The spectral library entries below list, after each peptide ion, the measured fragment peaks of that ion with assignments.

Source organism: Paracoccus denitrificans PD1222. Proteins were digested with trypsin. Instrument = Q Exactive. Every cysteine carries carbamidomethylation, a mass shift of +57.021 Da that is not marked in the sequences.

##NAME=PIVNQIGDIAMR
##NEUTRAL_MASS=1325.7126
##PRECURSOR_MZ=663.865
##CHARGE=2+
Mass | intensity | Annotation
:--- | :--- | :---
183.150 | 1000 | a2
211.144 | 806 | b2
1116.585 | 395 | y10
1017.515 | 364 | y9
903.465 | 224 | y8
775.415 | 198 | y7
490.281 | 162 | y4
175.119 | 147 | y1
310.213 | 138 | b3
120.081 | 115 | 
129.103 | 86 | 
715.377 | 74 | 
243.109 | 67 | internal NQ
424.256 | 63 | b4
136.076 | 60 | 
552.314 | 54 | b5
342.176 | 53 | internal VNQ
1099.554 | 53 | y10-NH3
716.420 | 52 | 
110.072 | 50 | 
403.231 | 46 | 
101.071 | 45 | Q immonium
102.056 | 43 | 
557.303 | 42 | 
886.445 | 42 | y8-NH3
1230.674 | 41 | y11 iso1
201.124 | 41 | 
369.139 | 41 | 
214.119 | 40 | internal VN
147.113 | 40 | 
377.196 | 39 | y3
332.194 | 38 | 
1229.661 | 37 | y11
605.308 | 37 | y5
241.083 | 24 | 
1000.491 | 23 | y9-NH3
535.288 | 22 | b5-NH3
104.054 | 21 | M immonium
829.513 | 20 | 
258.144 | 20 | 
P(correct): 0.99

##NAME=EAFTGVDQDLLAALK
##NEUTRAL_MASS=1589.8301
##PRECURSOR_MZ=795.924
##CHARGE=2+
Mass | intensity | Annotation
:--- | :--- | :---
120.081 | 1000 | F immonium
986.551 | 565 | y9
201.087 | 491 | b2
1142.650 | 443 | y11
1243.685 | 259 | y12
249.123 | 254 | internal FT
402.271 | 244 | y4
173.092 | 244 | a2
221.128 | 199 | internal FT-CO
147.113 | 180 | y1
431.194 | 179 | b4-H2O
331.234 | 159 | y3
470.204 | 154 | 
1085.619 | 152 | y10
183.077 | 127 | b2-H2O
871.525 | 123 | y8
129.103 | 120 | y1-H2O
260.197 | 116 | y2
743.470 | 108 | y7
330.146 | 103 | b3-H2O
628.432 | 101 | y6
159.092 | 65 | 
348.155 | 64 | b3
413.182 | 63 | 
515.359 | 60 | y5
227.547 | 60 | 
185.165 | 58 | 
302.152 | 56 | 
175.119 | 56 | 
155.081 | 50 | 
488.215 | 49 | b5-H2O
288.134 | 45 | 
213.160 | 45 | 
176.108 | 43 | 
1025.494 | 41 | 
449.201 | 41 | b4
727.356 | 40 | 
159.077 | 39 | internal TG
373.173 | 38 | internal TGVD
244.094 | 38 | internal DQ
P(correct): 0.99